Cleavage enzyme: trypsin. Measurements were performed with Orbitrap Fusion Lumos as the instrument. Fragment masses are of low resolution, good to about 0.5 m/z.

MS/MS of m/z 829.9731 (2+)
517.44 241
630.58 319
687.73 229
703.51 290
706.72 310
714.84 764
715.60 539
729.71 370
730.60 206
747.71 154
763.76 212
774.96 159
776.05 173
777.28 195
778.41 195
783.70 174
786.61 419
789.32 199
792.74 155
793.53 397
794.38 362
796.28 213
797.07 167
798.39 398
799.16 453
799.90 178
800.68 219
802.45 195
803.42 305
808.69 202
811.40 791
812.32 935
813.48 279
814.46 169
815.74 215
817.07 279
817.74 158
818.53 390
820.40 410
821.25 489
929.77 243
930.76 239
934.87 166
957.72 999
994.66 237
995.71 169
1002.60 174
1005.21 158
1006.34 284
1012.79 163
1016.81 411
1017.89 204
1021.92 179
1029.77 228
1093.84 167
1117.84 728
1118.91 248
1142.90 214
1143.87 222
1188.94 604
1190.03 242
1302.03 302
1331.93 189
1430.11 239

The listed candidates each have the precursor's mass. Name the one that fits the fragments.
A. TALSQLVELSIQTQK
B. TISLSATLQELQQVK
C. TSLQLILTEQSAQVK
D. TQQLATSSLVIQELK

Pick D, TQQLATSSLVIQELK. Matches among the b and y ions: 2 for A, 0 for B, 1 for C and 14 for D.

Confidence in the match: 99%
Annotation: 517.44 is y4; 630.58 is y5; 729.71 is y6; 929.77 is y8; 1016.81 is y9; 1117.84 is y10; 1188.94 is y11; 1302.03 is y12; 1430.11 is y13; 817.74 is b8; 1029.77 is b10; 1142.90 is b11; 1012.79 is b10-NH3; 821.25 is p-H2O²⁺; 1017.89 is y9 iso1; 1118.91 is y10 iso1; 1190.03 is y11 iso1